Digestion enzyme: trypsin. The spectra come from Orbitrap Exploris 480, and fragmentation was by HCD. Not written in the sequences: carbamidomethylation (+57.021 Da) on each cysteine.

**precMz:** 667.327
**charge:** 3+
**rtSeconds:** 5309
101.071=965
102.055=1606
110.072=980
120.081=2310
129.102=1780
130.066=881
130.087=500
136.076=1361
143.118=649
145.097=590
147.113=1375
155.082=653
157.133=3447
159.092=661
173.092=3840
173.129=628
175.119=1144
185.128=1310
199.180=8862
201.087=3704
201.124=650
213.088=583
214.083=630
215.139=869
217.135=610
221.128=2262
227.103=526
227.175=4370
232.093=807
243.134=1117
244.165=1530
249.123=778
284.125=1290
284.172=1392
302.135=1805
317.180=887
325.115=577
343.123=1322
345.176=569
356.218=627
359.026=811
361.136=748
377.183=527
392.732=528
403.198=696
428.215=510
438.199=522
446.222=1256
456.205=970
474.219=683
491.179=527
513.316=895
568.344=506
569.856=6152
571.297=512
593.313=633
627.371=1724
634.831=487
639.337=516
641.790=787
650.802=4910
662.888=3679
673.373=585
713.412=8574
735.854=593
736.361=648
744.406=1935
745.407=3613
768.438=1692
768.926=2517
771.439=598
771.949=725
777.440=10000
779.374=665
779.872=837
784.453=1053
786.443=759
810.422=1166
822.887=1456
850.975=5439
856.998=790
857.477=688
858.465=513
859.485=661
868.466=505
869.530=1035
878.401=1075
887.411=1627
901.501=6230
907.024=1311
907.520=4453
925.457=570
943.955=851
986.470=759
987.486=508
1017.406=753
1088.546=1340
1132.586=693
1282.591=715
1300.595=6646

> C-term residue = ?
That is lysine (K).

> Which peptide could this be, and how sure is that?
ILESSGLPDYDHFLEHK
Certainty: 0.99

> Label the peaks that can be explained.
{"102.055": "imm E", "110.072": "imm H", "120.081": "imm F", "129.102": "y1-H2O+", "130.087": "y1-NH3+", "136.076": "imm Y", "147.113": "y1+", "199.180": "a2+", "214.083": "internal SSG-H2O", "227.175": "b2+", "232.093": "internal SSG", "284.172": "y2+", "345.176": "internal SSGL", "356.218": "b3+", "361.136": "internal ESSG", "491.179": "internal PDYD", "641.790": "y10-H2O++", "650.802": "y10++", "673.373": "y5+", "735.854": "y12++", "736.361": "y12++ M+1", "779.374": "y13++", "779.872": "y13++ M+1", "810.422": "y6+", "822.887": "y14++", "878.401": "y15-H2O++", "887.411": "y15++", "925.457": "y7+", "943.955": "y16++", "1282.591": "y10-H2O+", "1300.595": "y10+"}

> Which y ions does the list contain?
y1, y2, y5, y6, y7, y10, y12, y13, y14, y15 and y16.

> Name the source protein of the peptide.
Molybdopterin-containing oxidoreductase (RL1592, Q1MIX3, Rhizobium johnstonii), residues 507 to 523; number of other genes with the same peptide: 8.